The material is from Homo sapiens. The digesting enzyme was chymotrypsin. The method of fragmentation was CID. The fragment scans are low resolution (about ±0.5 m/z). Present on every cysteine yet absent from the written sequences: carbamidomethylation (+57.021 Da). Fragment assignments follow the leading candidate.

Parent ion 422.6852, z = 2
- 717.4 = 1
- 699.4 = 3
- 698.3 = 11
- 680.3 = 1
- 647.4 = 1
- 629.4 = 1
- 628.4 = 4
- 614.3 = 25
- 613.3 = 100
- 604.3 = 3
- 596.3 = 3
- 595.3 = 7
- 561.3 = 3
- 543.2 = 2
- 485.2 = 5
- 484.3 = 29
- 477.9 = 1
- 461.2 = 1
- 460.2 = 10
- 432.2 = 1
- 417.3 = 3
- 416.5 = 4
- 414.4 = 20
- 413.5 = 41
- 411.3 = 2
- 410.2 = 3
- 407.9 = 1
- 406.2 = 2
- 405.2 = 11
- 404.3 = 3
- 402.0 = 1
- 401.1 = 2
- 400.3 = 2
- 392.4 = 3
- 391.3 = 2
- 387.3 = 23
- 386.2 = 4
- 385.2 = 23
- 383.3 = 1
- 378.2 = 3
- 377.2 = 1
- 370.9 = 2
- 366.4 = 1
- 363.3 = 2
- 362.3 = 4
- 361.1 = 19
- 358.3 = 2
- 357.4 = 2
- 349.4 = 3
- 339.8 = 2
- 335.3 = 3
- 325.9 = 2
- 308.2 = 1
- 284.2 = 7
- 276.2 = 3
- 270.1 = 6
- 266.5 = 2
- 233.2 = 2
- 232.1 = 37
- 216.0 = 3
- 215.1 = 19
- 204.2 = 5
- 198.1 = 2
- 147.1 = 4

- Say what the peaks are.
  y1: 147.1
a2: 204.2
b2-17: 215.1
b2: 232.1
y2: 284.2
b3: 361.1
b3 13C: 362.3
y3: 385.2
y3 13C: 386.2
y6^2+: 387.3
p-18^2+: 413.5
b4: 460.2
b4 13C: 461.2
y4: 484.3
y4 13C: 485.2
b5: 561.3
y5-18: 595.3
y5: 613.3
y5 13C: 614.3
b6: 698.3
b6 13C: 699.4

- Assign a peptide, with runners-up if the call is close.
  1. ACEVTHQ [confident]